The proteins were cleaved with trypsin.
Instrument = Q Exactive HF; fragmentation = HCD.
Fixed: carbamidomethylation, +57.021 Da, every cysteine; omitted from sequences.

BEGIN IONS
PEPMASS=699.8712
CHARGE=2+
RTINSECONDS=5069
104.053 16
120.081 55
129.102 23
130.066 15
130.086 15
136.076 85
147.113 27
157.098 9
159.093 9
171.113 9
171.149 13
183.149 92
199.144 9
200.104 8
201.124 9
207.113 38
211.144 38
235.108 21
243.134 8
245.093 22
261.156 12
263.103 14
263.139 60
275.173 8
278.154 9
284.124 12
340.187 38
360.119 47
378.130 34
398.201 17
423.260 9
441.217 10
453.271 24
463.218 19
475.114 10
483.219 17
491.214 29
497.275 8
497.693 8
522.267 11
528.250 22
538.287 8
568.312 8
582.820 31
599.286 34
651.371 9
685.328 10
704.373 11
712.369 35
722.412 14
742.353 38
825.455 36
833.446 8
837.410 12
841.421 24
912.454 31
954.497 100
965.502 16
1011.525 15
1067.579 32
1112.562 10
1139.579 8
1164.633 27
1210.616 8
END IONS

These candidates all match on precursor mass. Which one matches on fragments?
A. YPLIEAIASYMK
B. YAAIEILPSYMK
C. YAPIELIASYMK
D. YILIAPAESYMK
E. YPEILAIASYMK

Chosen: C (YAPIELIASYMK).

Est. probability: 0.99
Peak labels:
104.05  imm(M)
129.10  y1-H2O+
130.09  y1-NH3+
136.08  imm(Y)
147.11  y1+
207.11  a2+
235.11  b2+
278.15  y2+
340.19  int PIE
441.22  y3+
453.27  int PIEL
528.25  y4+
582.82  y10++
599.29  y5+
712.37  y6+
825.46  y7+
954.50  y8+
1067.58  y9+
1164.63  y10+